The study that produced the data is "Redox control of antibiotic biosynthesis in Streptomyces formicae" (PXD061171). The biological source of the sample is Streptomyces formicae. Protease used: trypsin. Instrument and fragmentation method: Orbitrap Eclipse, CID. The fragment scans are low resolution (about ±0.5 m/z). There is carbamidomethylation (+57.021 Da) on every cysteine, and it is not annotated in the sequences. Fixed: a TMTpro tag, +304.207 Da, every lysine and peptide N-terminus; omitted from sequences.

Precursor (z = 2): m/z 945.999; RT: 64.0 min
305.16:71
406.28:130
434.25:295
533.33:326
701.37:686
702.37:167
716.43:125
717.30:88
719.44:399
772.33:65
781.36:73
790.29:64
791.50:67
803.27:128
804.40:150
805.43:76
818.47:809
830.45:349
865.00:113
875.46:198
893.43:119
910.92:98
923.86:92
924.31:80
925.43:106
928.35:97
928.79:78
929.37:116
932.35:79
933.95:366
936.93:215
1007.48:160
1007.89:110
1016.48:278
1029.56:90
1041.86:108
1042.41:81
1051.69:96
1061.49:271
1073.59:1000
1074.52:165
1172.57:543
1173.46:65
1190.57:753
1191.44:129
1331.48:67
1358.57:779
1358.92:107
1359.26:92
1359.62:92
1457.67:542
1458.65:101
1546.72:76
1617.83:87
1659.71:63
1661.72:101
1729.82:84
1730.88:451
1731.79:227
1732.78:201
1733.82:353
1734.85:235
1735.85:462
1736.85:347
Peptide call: EVWVGGEEPSTAAVR
Conf.: 0.99
Theoretical neutral mass: 1889.9808 Da | Intensity explained: 60% | Bonds covered: 10 of 14 | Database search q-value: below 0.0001 | Source protein: Siderophore biosynthesis non-ribosomal peptide synthetase modules, Bacillibactin synthetase component F (KY5_0911, A0A291Q2I1) | Position in protein: 735-749 | Measured neutral mass: 1889.983 Da
Interpreted peaks: 406.28 is a1 | 434.25 is b1 | 533.33 is b2 | 701.37 is y7 | 702.37 is y7+i | 719.44 is b3 | 818.47 is b4 | 830.45 is y8 | 875.46 is b5 | 932.35 is b6 | 936.93 is precursor-H2O^2 | 1016.48 is y10 | 1061.49 is b7 | 1073.59 is y11 | 1074.52 is y11+i | 1172.57 is y12 | 1173.46 is y12+i | 1190.57 is b8 | 1191.44 is b8+i | 1358.57 is y13 | 1457.67 is y14 | 1458.65 is y14+i | 1546.72 is b12 | 1617.83 is b13